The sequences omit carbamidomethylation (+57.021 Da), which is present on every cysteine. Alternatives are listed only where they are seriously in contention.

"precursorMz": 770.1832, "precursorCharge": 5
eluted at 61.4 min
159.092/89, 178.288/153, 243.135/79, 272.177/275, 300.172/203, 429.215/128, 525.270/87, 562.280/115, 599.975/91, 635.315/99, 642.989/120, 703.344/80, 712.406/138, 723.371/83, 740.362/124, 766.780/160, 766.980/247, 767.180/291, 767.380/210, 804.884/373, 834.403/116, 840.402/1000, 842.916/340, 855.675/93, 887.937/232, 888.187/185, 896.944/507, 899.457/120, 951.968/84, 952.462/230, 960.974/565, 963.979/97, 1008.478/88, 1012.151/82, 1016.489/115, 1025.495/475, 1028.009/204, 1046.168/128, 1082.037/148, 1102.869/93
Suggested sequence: WLELGLTDEEKQNQLEQLAEQYDELKHE[Methyl]FEK (confidence 0.20); else WLELGLTDEEKQNQLEQLAEQYDELKHEFE[Methyl]K (confidence 0.20); else another sequence or form (confidence 0.60)
Peak assignments (best match): imm W = 159.092, int LE = 243.135, a2+ = 272.177, b2+ = 300.172, b3+ = 429.215, y5+ = 703.344, b6+ = 712.406, y11++ = 740.362, prec-NH3^5 = 766.780, prec-NH3^5 isotope = 766.980, prec-NH3^5 2nd isotope = 767.180, prec-NH3^5 3rd isotope = 767.380, y12++ = 804.884, b14-NH3++ = 834.403, y13++ = 840.402, b14++ = 842.916, y14-H2O++ = 887.937, y14++ = 896.944, b15++ = 899.457, y15-H2O++ = 951.968, y15-NH3++ = 952.462, y15++ = 960.974, b16++ = 963.979, y24+++ = 1012.151, y16-H2O++ = 1016.489, y16++ = 1025.495, b17++ = 1028.009, y17++ = 1082.037

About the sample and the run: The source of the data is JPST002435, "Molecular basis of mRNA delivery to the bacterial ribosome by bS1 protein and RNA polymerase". Species of origin: Escherichia coli. The sample: fraction: peptide SEC fraction 6. Protease for the digest: trypsin. Spectra from Orbitrap Fusion Lumos, fragmentation method HCD.